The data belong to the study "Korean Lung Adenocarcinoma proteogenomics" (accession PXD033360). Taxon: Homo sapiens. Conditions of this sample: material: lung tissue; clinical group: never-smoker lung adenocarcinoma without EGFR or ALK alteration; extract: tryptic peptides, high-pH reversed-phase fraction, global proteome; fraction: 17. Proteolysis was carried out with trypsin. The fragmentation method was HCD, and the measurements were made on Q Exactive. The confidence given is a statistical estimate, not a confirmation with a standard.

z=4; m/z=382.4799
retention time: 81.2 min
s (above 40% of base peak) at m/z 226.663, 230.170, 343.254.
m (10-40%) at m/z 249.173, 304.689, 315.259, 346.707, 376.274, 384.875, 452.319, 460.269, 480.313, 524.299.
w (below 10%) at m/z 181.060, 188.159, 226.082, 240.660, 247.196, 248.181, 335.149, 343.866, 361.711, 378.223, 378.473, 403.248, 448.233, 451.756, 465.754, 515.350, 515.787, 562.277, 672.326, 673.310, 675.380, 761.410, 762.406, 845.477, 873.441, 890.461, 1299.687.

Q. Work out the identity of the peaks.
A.
* 230.170 = cleaved tag
* 240.660 = b2(2+)
* 304.689 = b3(2+)
* 315.259 = a1
* 343.254 = b1
* 346.707 = y3(2+)
* 361.711 = b4(2+)
* 376.274 = y1
* 378.223 = precursor-NH3(4+)
* 378.473 = precursor-NH3(4+) iso1
* 403.248 = y4(2+)
* 451.756 = y5-NH3(2+)
* 452.319 = a2
* 460.269 = y5(2+)
* 480.313 = b2
* 515.350 = y2-NH3
* 515.787 = y6-NH3(2+)
* 524.299 = y6(2+)
* 675.380 = y3-NH3

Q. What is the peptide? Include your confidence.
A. [+229.1629]-LHQNIC[+57.0215]RK[+229.1629] - 0.99

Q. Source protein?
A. Phenylalanine--tRNA ligase beta subunit (FARSB, Q9NSD9), residues 146 to 153.

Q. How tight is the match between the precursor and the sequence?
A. With a calculated m/z of 382.4802, the error comes to -0.8 ppm.